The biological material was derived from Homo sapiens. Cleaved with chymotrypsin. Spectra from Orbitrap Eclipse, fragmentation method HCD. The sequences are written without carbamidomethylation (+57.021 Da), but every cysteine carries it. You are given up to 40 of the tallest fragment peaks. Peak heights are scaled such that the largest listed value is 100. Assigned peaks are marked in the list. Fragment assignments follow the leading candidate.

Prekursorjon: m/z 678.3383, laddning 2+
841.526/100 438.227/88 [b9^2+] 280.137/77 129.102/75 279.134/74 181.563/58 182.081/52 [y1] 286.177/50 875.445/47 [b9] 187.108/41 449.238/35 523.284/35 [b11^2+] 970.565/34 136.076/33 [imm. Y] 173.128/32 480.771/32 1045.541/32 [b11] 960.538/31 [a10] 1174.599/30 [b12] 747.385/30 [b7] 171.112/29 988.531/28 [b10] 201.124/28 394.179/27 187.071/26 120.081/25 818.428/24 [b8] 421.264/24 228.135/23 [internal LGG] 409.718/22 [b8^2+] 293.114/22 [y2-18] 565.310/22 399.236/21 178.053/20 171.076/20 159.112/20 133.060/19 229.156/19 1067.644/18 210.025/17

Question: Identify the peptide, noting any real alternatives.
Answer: HRLGGPEAGLGEY (confidence 0.99)

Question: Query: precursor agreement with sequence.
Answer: We calculate m/z 678.3388, so the error is -0.7 ppm.